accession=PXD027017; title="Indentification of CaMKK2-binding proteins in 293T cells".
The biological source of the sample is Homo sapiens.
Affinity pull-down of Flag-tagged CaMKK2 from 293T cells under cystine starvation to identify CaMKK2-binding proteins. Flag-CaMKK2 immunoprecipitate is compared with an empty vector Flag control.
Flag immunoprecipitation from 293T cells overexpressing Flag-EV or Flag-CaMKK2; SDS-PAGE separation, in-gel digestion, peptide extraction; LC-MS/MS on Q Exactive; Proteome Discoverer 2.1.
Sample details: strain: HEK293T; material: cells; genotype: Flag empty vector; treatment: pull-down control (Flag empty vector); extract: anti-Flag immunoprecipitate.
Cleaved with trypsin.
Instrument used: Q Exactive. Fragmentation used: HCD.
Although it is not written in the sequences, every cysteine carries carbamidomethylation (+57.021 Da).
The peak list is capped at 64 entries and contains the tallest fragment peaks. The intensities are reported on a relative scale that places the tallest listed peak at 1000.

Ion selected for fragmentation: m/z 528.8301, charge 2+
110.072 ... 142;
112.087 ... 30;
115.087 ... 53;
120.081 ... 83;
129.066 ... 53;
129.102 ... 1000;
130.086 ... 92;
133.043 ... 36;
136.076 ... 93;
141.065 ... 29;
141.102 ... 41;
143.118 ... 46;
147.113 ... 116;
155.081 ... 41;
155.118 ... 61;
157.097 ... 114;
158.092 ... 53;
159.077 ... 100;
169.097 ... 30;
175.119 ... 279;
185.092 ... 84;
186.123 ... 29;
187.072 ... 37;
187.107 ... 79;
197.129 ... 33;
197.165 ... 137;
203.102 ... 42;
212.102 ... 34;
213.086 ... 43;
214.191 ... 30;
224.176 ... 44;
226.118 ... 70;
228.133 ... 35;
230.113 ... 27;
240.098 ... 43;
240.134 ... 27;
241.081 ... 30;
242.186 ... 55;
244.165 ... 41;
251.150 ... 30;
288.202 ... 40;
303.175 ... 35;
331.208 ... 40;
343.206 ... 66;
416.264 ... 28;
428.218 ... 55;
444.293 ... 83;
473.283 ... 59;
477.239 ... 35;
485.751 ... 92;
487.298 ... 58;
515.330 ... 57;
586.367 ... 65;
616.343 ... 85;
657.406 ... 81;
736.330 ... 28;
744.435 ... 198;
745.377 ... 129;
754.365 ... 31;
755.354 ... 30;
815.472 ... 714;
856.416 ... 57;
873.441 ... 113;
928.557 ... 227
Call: KIASAIVQAR
ID confidence: 99%
Modifications: none | Formula: C46H85N15O13 | Precursor error: +0.5 ppm | Explained intensity: 32% | Bonds covered: 7 of 9 | Protein: 12S rRNA N(4)-cytidine methyltransferase METTL15 (METTL15, A6NJ78) | Measured neutral mass: 1055.646 Da | Residues the ladder does not order: V7-A9
Identified fragments: imm(R-NH3) 112.087; y1-NH3 158.092; y1 175.119; int. ASA-H2O 212.102; a2 214.191; b2-H2O 224.176; int. ASA 230.113; b2 242.186; y4 473.283; y5 586.367; y6 657.406; y7 744.435; y8 815.472; y9 928.557